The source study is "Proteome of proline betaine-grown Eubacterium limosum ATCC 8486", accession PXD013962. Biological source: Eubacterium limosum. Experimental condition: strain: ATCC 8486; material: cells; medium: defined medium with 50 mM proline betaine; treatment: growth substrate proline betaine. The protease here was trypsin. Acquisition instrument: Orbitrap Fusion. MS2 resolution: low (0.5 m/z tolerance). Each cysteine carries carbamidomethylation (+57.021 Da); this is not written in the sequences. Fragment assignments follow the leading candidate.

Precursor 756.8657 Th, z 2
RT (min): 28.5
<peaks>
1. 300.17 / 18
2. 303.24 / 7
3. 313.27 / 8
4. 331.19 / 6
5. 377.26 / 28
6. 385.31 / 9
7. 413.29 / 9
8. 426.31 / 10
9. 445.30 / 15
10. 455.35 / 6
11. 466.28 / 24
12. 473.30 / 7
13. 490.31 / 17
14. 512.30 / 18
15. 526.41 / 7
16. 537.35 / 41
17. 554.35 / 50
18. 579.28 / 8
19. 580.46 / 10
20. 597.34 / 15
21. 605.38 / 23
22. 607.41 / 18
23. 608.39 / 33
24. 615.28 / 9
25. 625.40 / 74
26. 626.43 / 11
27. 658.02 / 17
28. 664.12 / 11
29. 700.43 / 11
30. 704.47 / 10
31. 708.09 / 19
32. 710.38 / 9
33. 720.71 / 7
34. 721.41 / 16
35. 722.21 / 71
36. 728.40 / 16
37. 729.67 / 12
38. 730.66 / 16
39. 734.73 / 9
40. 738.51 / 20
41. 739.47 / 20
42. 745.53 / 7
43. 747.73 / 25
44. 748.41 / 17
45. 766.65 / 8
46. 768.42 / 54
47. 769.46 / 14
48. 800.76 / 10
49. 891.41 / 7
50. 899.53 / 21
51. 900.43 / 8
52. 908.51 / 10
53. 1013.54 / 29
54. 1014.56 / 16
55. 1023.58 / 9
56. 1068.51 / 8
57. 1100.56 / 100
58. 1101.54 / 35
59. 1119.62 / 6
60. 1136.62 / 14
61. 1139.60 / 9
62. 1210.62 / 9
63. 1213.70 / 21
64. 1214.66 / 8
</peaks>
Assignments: y3+ (377.26), y4+ (490.31), y5+ (605.38), y6+ (768.42), y7+ (899.53), y8+ (1013.54), y9+ (1100.56), y10+ (1213.70), y10++ (607.41), y12++ (700.43), b3+ (300.17), b4+ (413.29), b7+ (745.53), b8+ (908.51), b9+ (1023.58), b10+ (1136.62), y4-NH3+ (473.30), b6-NH3+ (597.34), b7-NH3+ (728.40), b8-NH3+ (891.41), b10-NH3+ (1119.62), a4+ (385.31), y6+ isotope (769.46), y7+ isotope (900.43), y8+ isotope (1014.56), y9+ isotope (1101.54), y10+ isotope (1214.66)
Proposed peptide: IGEISNMYDITEK (leaning, 70%) or LGEISNMYDITEK (doubtful, 30%)
The I/L forms fit the peaks equally well.
Neutral mass: 1511.717 Da